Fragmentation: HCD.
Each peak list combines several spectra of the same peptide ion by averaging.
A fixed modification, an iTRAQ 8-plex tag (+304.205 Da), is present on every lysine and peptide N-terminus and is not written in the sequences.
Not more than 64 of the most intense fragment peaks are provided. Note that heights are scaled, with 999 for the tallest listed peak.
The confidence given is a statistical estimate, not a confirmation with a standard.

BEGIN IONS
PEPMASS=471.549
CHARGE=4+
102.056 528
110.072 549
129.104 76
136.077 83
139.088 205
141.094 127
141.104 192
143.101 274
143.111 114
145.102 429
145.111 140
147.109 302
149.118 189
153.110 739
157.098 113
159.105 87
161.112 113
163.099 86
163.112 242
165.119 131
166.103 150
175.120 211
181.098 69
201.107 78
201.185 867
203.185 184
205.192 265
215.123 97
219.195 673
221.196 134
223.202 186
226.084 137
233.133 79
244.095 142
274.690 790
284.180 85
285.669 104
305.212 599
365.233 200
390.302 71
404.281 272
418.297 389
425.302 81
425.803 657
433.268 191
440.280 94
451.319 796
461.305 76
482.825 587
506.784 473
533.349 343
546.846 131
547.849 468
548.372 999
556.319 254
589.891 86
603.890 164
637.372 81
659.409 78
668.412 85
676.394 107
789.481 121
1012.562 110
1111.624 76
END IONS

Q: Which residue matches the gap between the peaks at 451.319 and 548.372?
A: They sit 97.053 apart, and that matches proline (P) (residue mass 97.053).

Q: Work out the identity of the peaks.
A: 102.06 [immonium E], 274.69 [y(2)++], 305.21 [whole tag], 390.30 [a(1)], 418.30 [b(1)], 425.80 [b(2)++], 451.32 [y(1)], 482.83 [b(3)++], 548.37 [y(2)], 603.89 [b(5)++], 659.41 [y(3)-H2O], 668.41 [b(6)++], 676.39 [KNE internal], 789.48 [KNEL internal]

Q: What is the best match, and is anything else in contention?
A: {"IKNELEPK": 0.99}

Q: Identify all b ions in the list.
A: b1, b2, b3, b5 and b6.